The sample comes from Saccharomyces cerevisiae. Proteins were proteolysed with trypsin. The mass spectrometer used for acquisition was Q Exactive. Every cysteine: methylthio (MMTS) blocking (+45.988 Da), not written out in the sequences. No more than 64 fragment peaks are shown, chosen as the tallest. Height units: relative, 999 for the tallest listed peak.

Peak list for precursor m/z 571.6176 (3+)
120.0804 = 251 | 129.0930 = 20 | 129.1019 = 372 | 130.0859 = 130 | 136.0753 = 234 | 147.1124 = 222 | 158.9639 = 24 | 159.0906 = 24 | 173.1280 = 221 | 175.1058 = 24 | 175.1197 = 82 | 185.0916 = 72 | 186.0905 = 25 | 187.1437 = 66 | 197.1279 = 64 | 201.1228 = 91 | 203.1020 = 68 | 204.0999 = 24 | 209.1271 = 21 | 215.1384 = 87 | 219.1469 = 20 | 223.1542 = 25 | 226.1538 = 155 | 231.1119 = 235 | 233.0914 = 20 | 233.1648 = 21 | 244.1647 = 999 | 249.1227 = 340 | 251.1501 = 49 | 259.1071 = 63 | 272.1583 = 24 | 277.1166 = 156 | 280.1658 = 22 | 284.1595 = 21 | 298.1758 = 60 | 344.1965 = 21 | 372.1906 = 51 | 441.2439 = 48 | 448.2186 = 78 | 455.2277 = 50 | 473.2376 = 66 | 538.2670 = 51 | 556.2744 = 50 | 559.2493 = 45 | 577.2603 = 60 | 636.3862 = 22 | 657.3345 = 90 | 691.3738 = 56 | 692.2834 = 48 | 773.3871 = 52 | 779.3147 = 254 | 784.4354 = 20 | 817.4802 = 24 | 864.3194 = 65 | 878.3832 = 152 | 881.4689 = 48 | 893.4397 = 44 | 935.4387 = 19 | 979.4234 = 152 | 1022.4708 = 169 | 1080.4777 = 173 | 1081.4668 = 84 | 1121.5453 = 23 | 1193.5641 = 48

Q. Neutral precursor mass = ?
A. 1711.831 Da. Working: subtract the proton mass 1.00728 from the m/z, then multiply by 3.

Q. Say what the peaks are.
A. 244.1647 (y2), 129.1019 (y1-H2O), 249.1227 (a2), 120.0804 (immonium F), 147.1124 (y1), 173.1280 (int(TV-CO)), 1022.4708 (b9), 277.1166 (b2), 226.1538 (y2-H2O), 130.0859 (y1-NH3), 201.1228 (int(TV)), 215.1384 (int(LT)), 448.2186 (int(GFKD)), 185.0916 (int(TT-H2O)), 203.1020 (int(TT)), 473.2376 (b4-H2O), 187.1437 (int(LT-CO)), 197.1279 (int(LT-H2O)), 259.1071 (b2-H2O), 691.3738 (b6), 372.1906 (b3-H2O), 893.4397 (b8), 175.1058 (int(TT-CO)), 1121.5453 (y10), 935.4387 (y8)

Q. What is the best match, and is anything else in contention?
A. EFLTTVSDEGFKDPK [confident, 99%]

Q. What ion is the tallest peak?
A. Assignment for m/z 244.1647: y2, i.e. the last 2 residues (PK), charge 1+.

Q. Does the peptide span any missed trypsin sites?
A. 1 found, after K12.

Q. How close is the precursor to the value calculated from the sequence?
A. The calculated m/z is 571.6174, so the error is +0.3 ppm.